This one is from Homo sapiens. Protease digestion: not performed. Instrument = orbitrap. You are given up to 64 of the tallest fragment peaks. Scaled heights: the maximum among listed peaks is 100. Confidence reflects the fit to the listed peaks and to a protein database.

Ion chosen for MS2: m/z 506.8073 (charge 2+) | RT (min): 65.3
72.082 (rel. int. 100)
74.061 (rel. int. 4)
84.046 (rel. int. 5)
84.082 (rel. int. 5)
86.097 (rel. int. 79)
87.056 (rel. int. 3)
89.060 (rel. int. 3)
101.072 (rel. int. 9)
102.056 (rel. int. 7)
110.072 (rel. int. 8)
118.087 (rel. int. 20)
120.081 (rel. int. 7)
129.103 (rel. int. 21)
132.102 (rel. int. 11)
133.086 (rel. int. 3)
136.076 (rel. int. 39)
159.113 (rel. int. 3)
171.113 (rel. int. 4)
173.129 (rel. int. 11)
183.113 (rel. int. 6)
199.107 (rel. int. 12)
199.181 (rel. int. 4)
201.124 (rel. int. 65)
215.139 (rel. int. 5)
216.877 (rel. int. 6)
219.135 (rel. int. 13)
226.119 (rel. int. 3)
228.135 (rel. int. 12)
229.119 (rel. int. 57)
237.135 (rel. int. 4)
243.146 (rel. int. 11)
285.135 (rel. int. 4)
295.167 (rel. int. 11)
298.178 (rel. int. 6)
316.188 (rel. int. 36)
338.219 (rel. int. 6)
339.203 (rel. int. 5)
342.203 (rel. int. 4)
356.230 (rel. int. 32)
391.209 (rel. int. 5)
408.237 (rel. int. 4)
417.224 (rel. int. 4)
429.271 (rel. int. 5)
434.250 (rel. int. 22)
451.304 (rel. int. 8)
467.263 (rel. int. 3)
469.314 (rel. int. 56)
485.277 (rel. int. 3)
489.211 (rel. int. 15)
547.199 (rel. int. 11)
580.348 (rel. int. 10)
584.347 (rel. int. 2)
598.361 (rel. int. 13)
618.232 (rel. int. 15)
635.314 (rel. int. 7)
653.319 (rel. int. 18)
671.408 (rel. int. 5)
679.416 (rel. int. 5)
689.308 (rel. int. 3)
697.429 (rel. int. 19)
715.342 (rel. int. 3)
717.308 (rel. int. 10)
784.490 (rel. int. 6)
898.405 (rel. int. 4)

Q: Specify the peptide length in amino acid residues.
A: Residues: 9.

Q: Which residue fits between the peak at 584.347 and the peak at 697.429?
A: The gap is 113.082, which matches leucine or isoleucine (L/I), residue mass 113.084.

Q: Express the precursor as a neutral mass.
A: It comes to 1011.600 Da, via (m/z − 1.00728) × 2.

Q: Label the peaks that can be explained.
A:
118.087,y1 +V
219.135,y2 +T
316.188,y3 +P
429.271,y4 +I
671.408,y6 +NK
784.490,y7 +L
229.119,b2 +VE
342.203,b3 +L
584.347,b5 +NK
697.429,b6 +I
298.178,y3-H2O
679.416,b6-H2O
201.124,a2
171.113,int(PT-CO)
199.107,int(PT)
228.135,int(LN)
243.146,int(NK)
356.230,int(LNK)
469.314,int(LNKI)
485.277,int(ELNK)
72.082,imm(V)
74.061,imm(T)
84.046,imm(E-H2O)
84.082,imm(K-NH3)
86.097,imm(L/I)
87.056,imm(N)
102.056,imm(E)

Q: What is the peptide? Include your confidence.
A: VELNKIPTV
Certainty: very strong
Alternative assignments: none in contention